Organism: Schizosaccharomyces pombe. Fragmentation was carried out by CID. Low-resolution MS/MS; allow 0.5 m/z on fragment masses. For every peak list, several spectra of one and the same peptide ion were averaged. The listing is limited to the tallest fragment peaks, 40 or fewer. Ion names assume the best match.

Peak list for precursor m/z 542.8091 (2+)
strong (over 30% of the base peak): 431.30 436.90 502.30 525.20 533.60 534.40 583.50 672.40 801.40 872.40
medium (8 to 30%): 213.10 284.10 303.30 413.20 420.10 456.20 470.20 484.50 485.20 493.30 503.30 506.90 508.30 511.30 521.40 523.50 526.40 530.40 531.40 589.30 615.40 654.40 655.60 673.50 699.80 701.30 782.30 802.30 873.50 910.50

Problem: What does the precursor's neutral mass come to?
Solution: Result 1083.604 Da; calc: (m/z − 1.00728) × 2.

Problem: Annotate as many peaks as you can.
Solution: y2 at 303.30, y3 at 431.30, y4 at 502.30, y5 at 615.40, y6 at 672.40, y7 at 801.40, y8 at 872.40, y8++ at 436.90, y9++ at 493.30, b2 at 213.10, b3 at 284.10, b5 at 470.20, b6 at 583.50, b7 at 654.40, b8 at 782.30, b9 at 910.50, y4-NH3 at 485.20, b4 or y3-H2O at 413.20, precursor-H2O++ at 533.60, y4 13C at 503.30, b7 13C at 655.60, y6 13C at 673.50, y7 13C at 802.30, y8 13C at 873.50

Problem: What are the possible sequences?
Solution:
  VLAEGLAQQR, 0.99

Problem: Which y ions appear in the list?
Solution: y2, y3, y4, y5, y6, y7, y8 and y9.

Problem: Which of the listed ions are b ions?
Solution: b2, b3, b5, b6, b7, b8 and b9.

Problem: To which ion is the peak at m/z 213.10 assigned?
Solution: m/z 213.10 is due to b2, that is, the first 2 residues (VL), charge 1+.

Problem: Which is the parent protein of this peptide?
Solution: Probable 6-phosphogluconolactonase (SPCC16C4.10, O74455), residues 46 to 55.